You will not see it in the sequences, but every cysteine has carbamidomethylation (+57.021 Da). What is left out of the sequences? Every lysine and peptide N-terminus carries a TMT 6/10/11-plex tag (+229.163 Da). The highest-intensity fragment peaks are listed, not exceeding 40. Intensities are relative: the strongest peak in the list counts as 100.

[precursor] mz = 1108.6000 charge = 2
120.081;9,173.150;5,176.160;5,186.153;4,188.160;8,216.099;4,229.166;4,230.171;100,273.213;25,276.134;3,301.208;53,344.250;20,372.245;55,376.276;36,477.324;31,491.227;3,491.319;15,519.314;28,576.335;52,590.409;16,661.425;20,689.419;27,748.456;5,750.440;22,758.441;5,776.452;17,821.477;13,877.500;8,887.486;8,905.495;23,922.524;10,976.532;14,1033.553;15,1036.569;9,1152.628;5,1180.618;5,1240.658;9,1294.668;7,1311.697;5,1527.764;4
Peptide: AAFGLSEAGFNTACLTK
Reliability: confident, 99%
Lower-ranked matches: none
Modified residues: only the fixed ones
Calculated monoisotopic mass: 2215.1713 Da
Intensity explained: 96%
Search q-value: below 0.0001
Stretches of unproven order: none
Peak assignments: 230.171 whole tag, 372.245 b2, 301.208 b1, 576.335 b4, 376.276 y1, 477.324 y2, 519.314 b3, 689.419 b5, 273.213 a1, 905.495 b7, 750.440 y4, 661.425 a5, 344.250 a2, 776.452 b6, 590.409 y3, 491.319 a3, 1033.553 b9, 976.532 b8, 821.477 y5, 922.524 y6, 1036.569 y7, 1240.658 y9, 120.081 immonium F, 877.500 a7, 887.486 b7-H2O, 1294.668 b11, 1152.628 a10, 1180.618 b10, 1311.697 y10, 758.441 b6-H2O, 748.456 a6, 216.099 int(NT), 1527.764 y12, 276.134 int(AFG)

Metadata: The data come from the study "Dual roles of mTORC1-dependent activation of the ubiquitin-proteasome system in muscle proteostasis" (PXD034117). The sample originates from Mus musculus. Experimental condition: material: skeletal muscle. Proteolysis was carried out with trypsin. What were the spectra measured on? Q Exactive HF.